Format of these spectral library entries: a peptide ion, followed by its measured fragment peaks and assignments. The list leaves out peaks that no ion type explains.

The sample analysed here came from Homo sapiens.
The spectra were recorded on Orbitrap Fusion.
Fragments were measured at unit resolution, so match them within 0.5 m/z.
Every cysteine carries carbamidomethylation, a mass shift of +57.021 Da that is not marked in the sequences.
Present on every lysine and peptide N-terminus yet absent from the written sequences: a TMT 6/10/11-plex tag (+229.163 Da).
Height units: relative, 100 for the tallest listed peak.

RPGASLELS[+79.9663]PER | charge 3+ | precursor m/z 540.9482
175.07 5 y1
401.21 6 y3
455.39 2 a2
456.73 2 y8-H3PO4 2+
470.76 6 b7 2+
508.22 100 precursor-H3PO4 3+
561.77 10 b9-H3PO4 2+
583.32 4 y5-H3PO4
674.87 5 b11-H3PO4 2+
681.25 3 y5
712.34 3 y6-H3PO4
Probability correct: 99%

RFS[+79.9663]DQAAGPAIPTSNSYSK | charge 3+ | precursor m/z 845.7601
543.21 11 b7 2+
556.78 28 y8 2+
571.70 10 b8 2+ or b9-H3PO4 2+
606.66 17 b10-H3PO4 2+
626.22 9 y3
655.85 37 b10 2+
663.42 25 b11-H3PO4 2+
712.24 100 b11 2+
725.81 6 y12 2+
797.05 10 y14 2+
805.70 12 b14-H3PO4 2+
827.55 8 y5
861.11 5 y15 2+
946.25 8 b16-H2O 2+
1075.40 7 y18 2+
1085.31 10 b7
1095.36 7 y8-NH3
1112.46 78 y8
1113.48 19 y8 iso1
1142.29 5 b8
1225.43 7 y9
1393.64 12 y11
1423.49 6 b11
Probability correct: 99%

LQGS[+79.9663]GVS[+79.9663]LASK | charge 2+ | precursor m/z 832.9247
315.27 9 a1
343.20 25 b1
376.23 18 y1
377.06 5 y1 iso1
457.32 16 y6 2+
463.27 11 y2
471.26 21 b2
528.27 9 b3
534.27 7 y3
597.31 15 b4-H3PO4
647.35 9 y4
654.26 10 b5-H3PO4
716.40 15 y5-H3PO4
783.83 100 precursor-H3PO4 2+
872.39 14 y7-H3PO4
Probability correct: 99%

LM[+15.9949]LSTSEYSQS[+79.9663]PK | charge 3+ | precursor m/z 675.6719
237.17 9 y2 2+
271.72 9 y3-H3PO4 2+
376.19 25 y1
379.16 6 y5-H3PO4 2+
472.20 7 b2-H2O
473.26 100 y2
474.21 9 y2 iso1
490.19 9 b2
542.28 22 y3-H3PO4
603.29 16 b3
640.25 8 y3
670.35 10 y4-H3PO4
690.32 13 b4
757.35 12 y5-H3PO4
791.35 16 b5
792.28 6 b5 iso1
878.39 11 b6
989.40 5 b7-H2O
1007.39 45 b7
1008.44 11 b7 iso1
1170.50 11 b8
Probability correct: 99%

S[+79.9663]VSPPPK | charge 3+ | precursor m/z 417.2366
285.66 13 y3 2+
291.63 53 b4-H3PO4 2+
331.63 3 b4-H2O 2+
334.19 100 y4 2+
340.25 26 b5-H3PO4 2+
473.24 70 y2
474.20 5 y2 iso1
485.22 5 b3-H3PO4
565.12 13 b3-H2O
565.95 1 b3-H2O iso1
570.32 17 y3
571.29 2 y3 iso1
582.25 6 b4-H3PO4
583.17 25 b3
584.18 1 b3 iso1
680.20 5 b4
Probability correct: 85%
Close rivals: SVS[+79.9663]PPPK, probability 15%